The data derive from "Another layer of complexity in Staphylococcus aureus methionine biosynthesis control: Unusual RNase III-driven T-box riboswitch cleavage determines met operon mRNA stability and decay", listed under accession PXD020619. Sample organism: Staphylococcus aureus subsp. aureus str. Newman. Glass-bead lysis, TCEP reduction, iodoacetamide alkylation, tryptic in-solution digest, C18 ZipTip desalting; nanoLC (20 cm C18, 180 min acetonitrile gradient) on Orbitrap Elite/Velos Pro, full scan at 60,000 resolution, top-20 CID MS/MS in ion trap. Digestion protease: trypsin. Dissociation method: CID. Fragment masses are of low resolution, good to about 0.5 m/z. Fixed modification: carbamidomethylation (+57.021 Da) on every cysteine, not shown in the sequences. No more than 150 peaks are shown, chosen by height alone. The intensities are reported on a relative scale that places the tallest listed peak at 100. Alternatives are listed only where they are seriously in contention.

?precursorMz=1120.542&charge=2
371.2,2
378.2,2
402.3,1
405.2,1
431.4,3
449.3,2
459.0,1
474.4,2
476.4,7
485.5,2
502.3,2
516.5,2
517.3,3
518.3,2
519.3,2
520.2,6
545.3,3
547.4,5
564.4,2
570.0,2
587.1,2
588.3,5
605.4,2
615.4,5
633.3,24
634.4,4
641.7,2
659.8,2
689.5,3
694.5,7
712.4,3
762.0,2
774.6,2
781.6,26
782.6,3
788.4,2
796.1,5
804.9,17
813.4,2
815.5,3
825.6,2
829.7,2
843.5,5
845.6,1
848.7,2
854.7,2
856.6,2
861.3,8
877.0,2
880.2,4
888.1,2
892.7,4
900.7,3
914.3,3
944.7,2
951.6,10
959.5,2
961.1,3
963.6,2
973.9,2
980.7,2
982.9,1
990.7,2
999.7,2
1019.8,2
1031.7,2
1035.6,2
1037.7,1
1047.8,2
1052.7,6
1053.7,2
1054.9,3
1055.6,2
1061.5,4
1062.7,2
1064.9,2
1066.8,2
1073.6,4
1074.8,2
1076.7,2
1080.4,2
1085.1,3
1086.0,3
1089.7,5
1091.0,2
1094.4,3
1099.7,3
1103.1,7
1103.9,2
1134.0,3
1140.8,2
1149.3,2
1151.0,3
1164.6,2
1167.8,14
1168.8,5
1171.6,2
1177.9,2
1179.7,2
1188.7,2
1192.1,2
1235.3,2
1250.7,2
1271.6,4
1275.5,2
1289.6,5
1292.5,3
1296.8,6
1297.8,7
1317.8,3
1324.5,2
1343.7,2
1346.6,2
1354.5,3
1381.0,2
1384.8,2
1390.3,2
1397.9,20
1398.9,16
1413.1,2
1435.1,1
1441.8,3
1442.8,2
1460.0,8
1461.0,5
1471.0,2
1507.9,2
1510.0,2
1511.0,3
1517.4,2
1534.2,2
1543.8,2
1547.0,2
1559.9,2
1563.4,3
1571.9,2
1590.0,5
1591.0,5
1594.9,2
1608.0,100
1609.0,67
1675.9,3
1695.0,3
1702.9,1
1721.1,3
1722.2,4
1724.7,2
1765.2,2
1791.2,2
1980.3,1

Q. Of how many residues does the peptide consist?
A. It has 21 residues.

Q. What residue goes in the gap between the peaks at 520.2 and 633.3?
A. It works out to 113.1, which fits leucine or isoleucine (L/I) (residue mass 113.1).

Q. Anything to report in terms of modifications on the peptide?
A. No modification to report.

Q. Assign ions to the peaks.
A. 476.4 = y4, 547.4 = y5 +A, 694.5 = y6 +F, 781.6 = y7 +S, 951.6 = y9 +GL, 1052.7 = y10 +T, 1167.8 = y11 +D, 1296.8 = y12 +E, 1397.9 = y13 +T, 1511.0 = y14 +I, 1608.0 = y15 +P, 804.9 = y15^2+, 1721.1 = y16 +L, 449.3 = b4, 520.2 = b5 +A, 633.3 = b6 +L, 843.5 = b8 +PI, 944.7 = b9 +T, 1073.6 = b10 +E, 1188.7 = b11 +D, 1460.0 = b14 +TGL, 1590.0 = y15-H2O, 431.4 = b4-H2O, 615.4 = b6-H2O, 1441.8 = b14-H2O, 1675.9 = b16-H2O, 815.5 = a8, 634.4 = b6 isotope, 782.6 = y7 isotope, 1053.7 = y10 isotope, 1074.8 = b10 isotope, 1168.8 = y11 isotope, 1398.9 = y13 isotope, 1442.8 = b14-H2O isotope, 1461.0 = b14 isotope, 1609.0 = y15 isotope

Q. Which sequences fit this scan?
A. ADFDALPITEDTGLSFASQNK
Confidence: 99%